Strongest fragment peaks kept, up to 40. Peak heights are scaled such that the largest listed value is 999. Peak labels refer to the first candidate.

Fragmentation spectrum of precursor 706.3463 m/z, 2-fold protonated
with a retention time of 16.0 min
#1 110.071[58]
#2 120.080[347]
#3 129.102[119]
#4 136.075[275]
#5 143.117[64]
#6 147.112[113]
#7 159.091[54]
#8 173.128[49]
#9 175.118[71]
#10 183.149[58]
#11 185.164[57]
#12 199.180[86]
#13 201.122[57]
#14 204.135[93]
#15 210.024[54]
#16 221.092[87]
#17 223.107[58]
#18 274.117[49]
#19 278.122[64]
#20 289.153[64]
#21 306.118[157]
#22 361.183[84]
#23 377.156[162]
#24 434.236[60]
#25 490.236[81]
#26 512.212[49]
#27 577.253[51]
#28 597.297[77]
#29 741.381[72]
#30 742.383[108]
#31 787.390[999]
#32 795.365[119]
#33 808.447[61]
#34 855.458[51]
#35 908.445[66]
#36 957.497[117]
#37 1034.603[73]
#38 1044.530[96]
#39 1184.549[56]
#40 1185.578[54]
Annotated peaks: {"y1 +R": 175.118, "y3 +T(fo)G": 361.183, "y5 +TD": 577.253, "y7 +PI": 787.390, "y9 +GI": 957.497, "y10 +S": 1044.530, "b2 +YG": 221.092, "b5 +FSG": 512.212, "Imm-F": 120.080, "Imm-Y": 136.075}
Plausible peptides:
1. YGFSGIPITDT(fo)GR (prob. 85%)
2. other (prob. 15%)
PTMs: formylation on T11
Monoisotopic mass: 1410.6779 Da
Precursor error: +0.1 ppm
Matched intensity: 49%
Backbone bonds with an ion: 8 of 12
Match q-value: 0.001

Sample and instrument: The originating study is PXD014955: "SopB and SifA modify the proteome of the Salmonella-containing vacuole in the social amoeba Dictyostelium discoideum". Organisms in this study: Dictyostelium discoideum and Salmonella enterica subsp. enterica serovar Typhimurium str. 14028S. Sample conditions: fraction: gel slice 5. Protease used: trypsin. Recorded with HCD fragmentation (instrument: Q Exactive).